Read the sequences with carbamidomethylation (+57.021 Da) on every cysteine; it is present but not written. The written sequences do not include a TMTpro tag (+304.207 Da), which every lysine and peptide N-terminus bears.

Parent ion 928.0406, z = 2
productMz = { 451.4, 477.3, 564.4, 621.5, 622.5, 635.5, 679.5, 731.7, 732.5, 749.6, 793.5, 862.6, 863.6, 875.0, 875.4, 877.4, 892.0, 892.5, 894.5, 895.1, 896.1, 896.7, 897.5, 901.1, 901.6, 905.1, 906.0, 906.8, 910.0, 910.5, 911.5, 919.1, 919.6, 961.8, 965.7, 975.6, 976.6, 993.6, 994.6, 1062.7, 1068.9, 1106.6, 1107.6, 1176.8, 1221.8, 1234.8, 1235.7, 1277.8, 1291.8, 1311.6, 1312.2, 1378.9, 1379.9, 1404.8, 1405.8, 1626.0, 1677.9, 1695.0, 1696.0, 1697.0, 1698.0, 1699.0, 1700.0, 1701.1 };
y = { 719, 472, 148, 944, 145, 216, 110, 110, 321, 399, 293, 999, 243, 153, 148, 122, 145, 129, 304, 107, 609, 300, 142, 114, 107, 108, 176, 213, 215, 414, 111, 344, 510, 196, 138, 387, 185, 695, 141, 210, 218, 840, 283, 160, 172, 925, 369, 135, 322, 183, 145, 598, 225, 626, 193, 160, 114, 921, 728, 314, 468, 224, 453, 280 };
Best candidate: GDTTNTVLQGLK
Reliability: secure, 99%
Modified residues: only the fixed ones | Chemical formula: C68[13C]14H141N17[15N]4O26 | Bond coverage: 10 of 11 | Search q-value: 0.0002 | From protein: Collagen alpha-1(XII) chain (COL12A1, Q99715) | Species: Homo sapiens | Measured neutral mass: 1854.067 Da
Fragment matches:
m/z 451.4: y1
m/z 477.3: b2
m/z 564.4: y2
m/z 621.5: y3
m/z 622.5: y3 M+1
m/z 679.5: b4
m/z 732.5: y4-NH3
m/z 749.6: y4
m/z 793.5: b5
m/z 862.6: y5
m/z 863.6: y5 M+1
m/z 894.5: b6
m/z 919.1: precursor-H2O^2
m/z 961.8: y6
m/z 975.6: b7-H2O
m/z 993.6: b7
m/z 994.6: b7 M+1
m/z 1062.7: y7
m/z 1106.6: b8
m/z 1107.6: b8 M+1
m/z 1176.8: y8
m/z 1234.8: b9
m/z 1235.7: b9 M+1
m/z 1277.8: y9
m/z 1291.8: b10
m/z 1378.9: y10
m/z 1379.9: y10 M+1
m/z 1404.8: b11
m/z 1405.8: b11 M+1

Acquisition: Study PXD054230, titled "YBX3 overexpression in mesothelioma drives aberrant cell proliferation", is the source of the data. Organism of origin: Homo sapiens. Sample conditions: material: cultured cells; extract: OOPS interface (RNA-bound proteins); mixed conditions: mesothelioma patient-derived cell lines 7T, 8T, 13T and healthy primary control cells. Digestion was done with trypsin. Which instrument and fragmentation? Orbitrap Fusion Lumos and CID. Fragment tolerance: 0.5 m/z.